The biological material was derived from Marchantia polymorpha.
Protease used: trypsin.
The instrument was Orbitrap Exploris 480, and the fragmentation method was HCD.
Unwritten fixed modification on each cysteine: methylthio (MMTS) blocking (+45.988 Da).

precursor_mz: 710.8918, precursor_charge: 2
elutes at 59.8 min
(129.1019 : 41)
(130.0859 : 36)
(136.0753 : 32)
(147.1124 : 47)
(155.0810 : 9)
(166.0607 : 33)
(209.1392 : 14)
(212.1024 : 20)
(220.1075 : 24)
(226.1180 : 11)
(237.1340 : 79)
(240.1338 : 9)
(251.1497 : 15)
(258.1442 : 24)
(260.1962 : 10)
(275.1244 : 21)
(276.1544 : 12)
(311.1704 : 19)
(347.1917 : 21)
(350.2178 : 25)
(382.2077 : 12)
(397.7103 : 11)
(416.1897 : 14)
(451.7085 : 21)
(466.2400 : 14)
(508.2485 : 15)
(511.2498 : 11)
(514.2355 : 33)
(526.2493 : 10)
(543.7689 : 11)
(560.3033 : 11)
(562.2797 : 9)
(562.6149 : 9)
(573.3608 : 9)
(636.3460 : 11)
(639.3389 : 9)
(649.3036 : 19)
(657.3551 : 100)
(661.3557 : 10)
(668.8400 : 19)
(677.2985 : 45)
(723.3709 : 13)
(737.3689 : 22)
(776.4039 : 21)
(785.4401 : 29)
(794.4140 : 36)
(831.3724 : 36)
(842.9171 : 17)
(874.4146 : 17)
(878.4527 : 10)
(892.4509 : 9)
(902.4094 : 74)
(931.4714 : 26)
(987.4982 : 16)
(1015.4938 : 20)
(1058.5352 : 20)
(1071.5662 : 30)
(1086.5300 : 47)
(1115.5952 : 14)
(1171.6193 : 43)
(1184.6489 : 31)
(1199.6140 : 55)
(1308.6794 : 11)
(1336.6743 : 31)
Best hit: VHLSAQPDIAEIK (prob. 0.99)
Modifications: none | Calculated mass: 1419.7722 Da | Precursor error: -2.2 ppm | Share of listed intensity explained: 25% | Backbone bonds with an ion: 7 of 12 | Observed mass: 1419.769 Da
Fragment ions: 147.1124 y1 | 260.1962 y2 | 573.3608 y5 | 785.4401 y7 | 1071.5662 y10 | 1184.6489 y11 | 661.3557 y12^2 | 237.1340 b2 | 350.2178 b3 | 636.3460 b6 | 129.1019 y1-18 | 130.0859 y1-17 | 209.1392 a2 | 526.2493 internal-PDIAE
Apparently also in the isolation window: RDQNYPGAIAIHHPNVAEK [z=3] - 276.1544 y2 | 347.1917 y3 | 514.2355 b4 | 560.3033 y5 | 657.3551 y6 | 677.2985 b5 | 794.4140 y7 | 831.3724 b7 | 902.4094 b8 | 931.4714 y8 | 1015.4938 b9 | 1086.5300 b10 | 1115.5952 y10 | 1199.6140 b11 | 1336.6743 b12